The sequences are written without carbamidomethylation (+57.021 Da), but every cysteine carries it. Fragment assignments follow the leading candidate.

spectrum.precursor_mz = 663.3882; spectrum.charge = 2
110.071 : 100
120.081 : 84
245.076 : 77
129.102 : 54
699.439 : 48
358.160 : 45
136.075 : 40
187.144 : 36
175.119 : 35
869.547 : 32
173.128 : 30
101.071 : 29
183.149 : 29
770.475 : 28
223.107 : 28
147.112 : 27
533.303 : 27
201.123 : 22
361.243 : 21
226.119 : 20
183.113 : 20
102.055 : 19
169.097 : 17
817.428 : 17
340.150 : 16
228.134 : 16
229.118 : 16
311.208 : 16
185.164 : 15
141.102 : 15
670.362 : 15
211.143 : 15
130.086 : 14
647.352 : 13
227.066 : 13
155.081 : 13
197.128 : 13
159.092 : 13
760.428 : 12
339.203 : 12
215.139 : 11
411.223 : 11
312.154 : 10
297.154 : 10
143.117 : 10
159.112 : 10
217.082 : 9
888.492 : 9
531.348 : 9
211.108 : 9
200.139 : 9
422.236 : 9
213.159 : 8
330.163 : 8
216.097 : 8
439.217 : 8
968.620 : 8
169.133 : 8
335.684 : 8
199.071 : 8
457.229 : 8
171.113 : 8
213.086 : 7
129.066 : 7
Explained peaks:
102.055	a1
129.102	y1-H2O
130.086	y1-NH3
147.112	y1
217.082	a2
226.119	internal PAG
227.066	b2-H2O
245.076	b2
297.154	internal APAG
330.163	a3
339.203	internal VAPA
340.150	b3-H2O
358.160	b3
361.243	y3
439.217	b4-H2O
457.229	b4
531.348	y5
699.439	y7
770.475	y8
869.547	y9
968.620	y10
Match: EDLVVAPAGITLK
Match probability: 0.99
Modifications: none
Formula: C60H104N14O19
Theoretical neutral mass: 1324.7602 Da
Precursor error: +1.2 ppm
Matched intensity: 37%
Bonds covered: 8 of 12
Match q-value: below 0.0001
Organism: Homo sapiens
Residues whose order the peaks leave open: E1-D2, P7-A8, G9-I10, T11-L12

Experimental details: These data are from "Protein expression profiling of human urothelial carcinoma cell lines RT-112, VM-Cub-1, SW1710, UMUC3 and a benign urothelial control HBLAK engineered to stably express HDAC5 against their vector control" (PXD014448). Organism of origin: Homo sapiens. Conditions of this sample: strain: UM-UC-3; material: cultured cells; genotype: HDAC5 overexpression (lentiviral); health: urothelial carcinoma; medium: DMEM GlutaMAX with 10% fetal calf serum. The protease here was trypsin. Acquisition details: instrument Q Exactive, fragmentation HCD.